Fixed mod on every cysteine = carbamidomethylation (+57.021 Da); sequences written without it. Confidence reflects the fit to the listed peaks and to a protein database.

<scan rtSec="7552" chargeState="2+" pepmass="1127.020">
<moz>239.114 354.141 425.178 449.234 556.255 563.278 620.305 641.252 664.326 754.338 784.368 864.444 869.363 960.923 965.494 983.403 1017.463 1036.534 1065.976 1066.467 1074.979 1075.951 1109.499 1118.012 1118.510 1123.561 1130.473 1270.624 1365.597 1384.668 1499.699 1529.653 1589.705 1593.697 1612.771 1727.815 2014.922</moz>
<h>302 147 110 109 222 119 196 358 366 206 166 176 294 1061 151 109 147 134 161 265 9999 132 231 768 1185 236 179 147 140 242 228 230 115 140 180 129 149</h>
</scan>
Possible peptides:
1. HTDATDIDNFSATSITNNSTK (prob. 0.99)
Molecular formula: C92H145N27O39 | Calculated monoisotopic mass: 2252.0193 Da | Matched intensity: 32% | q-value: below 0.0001 | Measured neutral mass: 2252.025 Da | Order taken from the database: H1-T2, S14-I15, N18-K21
Peak assignments: 239.11 = b2 | 354.14 = b3 | 425.18 = b4 | 449.23 = y4 | 563.28 = y5 | 641.25 = b6 | 664.33 = y6 | 754.34 = b7 | 864.44 = y8 | 869.36 = b8 | 965.49 = y9 | 983.40 = b9 | 1036.53 = y10 | 1118.01 = precursor-H2O^2 | 1118.51 = precursor-NH3^2 | 1123.56 = y11 | 1130.47 = b10 | 1270.62 = y12 | 1384.67 = y13 | 1499.70 = y14 | 1589.71 = b15 | 1612.77 = y15 | 1727.82 = y16 | 2014.92 = y19

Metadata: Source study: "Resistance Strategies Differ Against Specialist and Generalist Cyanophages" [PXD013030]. Experimental condition: organism: Synechococcus; treatment: cyanophage infection. The sample was digested using trypsin. Run on Q Exactive, fragmented with HCD.